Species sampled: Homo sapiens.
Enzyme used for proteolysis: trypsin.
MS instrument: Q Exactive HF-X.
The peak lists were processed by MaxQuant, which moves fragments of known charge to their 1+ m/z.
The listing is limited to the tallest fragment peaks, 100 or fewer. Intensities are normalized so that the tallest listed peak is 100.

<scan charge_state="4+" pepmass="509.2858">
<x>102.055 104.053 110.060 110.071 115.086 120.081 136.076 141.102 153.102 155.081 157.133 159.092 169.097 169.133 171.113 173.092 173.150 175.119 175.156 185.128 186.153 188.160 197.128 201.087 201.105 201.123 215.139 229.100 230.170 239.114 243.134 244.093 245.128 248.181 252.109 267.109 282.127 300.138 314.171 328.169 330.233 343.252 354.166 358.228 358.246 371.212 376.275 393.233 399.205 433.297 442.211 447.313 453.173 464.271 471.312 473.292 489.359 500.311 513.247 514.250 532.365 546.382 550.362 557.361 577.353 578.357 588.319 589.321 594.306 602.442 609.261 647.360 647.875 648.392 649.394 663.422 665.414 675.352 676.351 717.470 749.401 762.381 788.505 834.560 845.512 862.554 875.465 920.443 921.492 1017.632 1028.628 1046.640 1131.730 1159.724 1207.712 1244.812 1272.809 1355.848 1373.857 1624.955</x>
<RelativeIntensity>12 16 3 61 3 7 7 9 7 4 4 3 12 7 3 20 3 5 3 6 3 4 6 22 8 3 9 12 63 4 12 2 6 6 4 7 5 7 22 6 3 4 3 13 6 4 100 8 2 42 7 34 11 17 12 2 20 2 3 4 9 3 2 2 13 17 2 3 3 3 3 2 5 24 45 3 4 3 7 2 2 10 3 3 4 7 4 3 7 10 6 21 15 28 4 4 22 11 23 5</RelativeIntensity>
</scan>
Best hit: APMVNPTLGVHEADLLK[+229.1629] [firm, 99%]
Precursor mass error: -2.0 ppm; Bonds covered: 9 of 16; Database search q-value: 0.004; Protein's organism: Homo sapiens
Assigned peaks: 376.275 = y1 +K[+229.1629]; 489.359 = y2 +L; 602.442 = y3 +L; 717.470 = y4 +D; 788.505 = y5 +A; 169.097 = b2 +AP; 300.138 = b3 +M; 399.205 = b4 +V; 513.247 = b5 +N; 282.127 = b3-H2O; 141.102 = a2; 371.212 = a4; 328.169 = internal PMV; 442.211 = internal PMVN; 453.173 = internal HEAD; 102.055 = immonium E; 104.053 = immonium M; 110.071 = immonium H; 230.170 = whole tag